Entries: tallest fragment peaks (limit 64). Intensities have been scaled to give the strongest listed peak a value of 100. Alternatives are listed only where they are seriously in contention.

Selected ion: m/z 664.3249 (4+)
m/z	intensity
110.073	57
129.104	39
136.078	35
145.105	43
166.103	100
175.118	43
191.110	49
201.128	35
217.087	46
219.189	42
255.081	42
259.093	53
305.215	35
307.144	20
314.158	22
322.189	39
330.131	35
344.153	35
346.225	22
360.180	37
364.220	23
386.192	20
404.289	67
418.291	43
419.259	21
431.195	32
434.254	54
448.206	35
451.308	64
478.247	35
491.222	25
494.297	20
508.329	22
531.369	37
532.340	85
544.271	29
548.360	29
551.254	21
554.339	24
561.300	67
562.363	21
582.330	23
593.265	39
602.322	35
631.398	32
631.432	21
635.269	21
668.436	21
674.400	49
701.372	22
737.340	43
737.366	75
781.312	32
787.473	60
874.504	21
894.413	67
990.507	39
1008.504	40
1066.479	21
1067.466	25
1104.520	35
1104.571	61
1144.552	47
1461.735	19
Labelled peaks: 175.118 (y1 +R), 478.247 (y4 +TMA), 593.265 (y5 +D), 894.413 (y8 +IGM), 1144.552 (y10 +HI), 434.254 (b1 +(+304.21)-E), 737.366 (b4 +STD), 1066.479 (b7 +VDD), 110.073 (H immonium)
Assignment: (+304.21)-ESTDVDDLFIAHIIGMDTMAR (90%)
PTMs: an iTRAQ 8-plex tag on the N-terminus; Theoretical neutral mass: 2653.3034 Da; Share of listed intensity explained: 18%; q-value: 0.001; Residues whose order the peaks leave open: S2-D4, V5-D7, L8-A11, H12-I13, I14-M16, T18-A20

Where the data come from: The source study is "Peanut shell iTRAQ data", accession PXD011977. The sample was sourced from Arachis hypogaea. The sample: run type: fraction series; material: shell; extract: high-pH reversed-phase peptide fraction; itraq channels: mixed treatment conditions. Proteins were digested with trypsin. MS used: TripleTOF 5600.